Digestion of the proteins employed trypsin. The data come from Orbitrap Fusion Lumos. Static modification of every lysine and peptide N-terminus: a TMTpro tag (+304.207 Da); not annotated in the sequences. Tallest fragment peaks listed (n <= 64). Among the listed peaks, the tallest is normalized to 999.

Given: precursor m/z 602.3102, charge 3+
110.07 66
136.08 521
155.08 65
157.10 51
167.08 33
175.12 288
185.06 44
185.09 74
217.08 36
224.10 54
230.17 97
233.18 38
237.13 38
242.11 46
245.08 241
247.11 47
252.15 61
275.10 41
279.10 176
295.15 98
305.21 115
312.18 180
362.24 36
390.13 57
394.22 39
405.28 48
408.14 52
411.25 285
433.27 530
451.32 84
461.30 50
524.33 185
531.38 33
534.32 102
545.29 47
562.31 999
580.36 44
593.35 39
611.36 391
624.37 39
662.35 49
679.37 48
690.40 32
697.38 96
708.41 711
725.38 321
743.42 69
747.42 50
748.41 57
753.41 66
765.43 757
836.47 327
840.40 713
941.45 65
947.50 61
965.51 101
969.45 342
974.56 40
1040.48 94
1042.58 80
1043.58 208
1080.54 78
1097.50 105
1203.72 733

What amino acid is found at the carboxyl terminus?
That is arginine (R).

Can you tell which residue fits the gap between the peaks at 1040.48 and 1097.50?
The residue matching the gap of 57.02 is glycine (G), residue mass 57.02.

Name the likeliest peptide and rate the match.
QEYDEAGPSIVHR - firm, 99%

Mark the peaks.
y1 175.12, y2 312.18, y3 411.25, y4 524.33, y5 611.36, y6 708.41, y7 765.43, y8 836.47, y9 965.51, y10 1080.54, b1 433.27, b2 562.31, b3 725.38, b4 840.40, b5 969.45, b6 1040.48, b7 1097.50, y2-NH3 295.15, y3-NH3 394.22, y5-H2O 593.35, y6-H2O 690.40, y7-H2O 747.42, y7-NH3 748.41, y9-H2O 947.50, b2-NH3 545.29, a1 405.28, a2 534.32, a3 697.38, a5 941.45, int(GP) 155.08, int(PS-CO) 157.10, int(PS-H2O) 167.08, int(PS) 185.09, int(DE-CO) 217.08, int(GPS-H2O) 224.10, int(VH) 237.13, int(GPS) 242.11, int(DE) 245.08, int(YD) 279.10, int(EYD-H2O) 390.13, int(EYD) 408.14, Imm-H 110.07, Imm-Y 136.08, tag ion 305.21

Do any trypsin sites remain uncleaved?
Missed cleavages: none.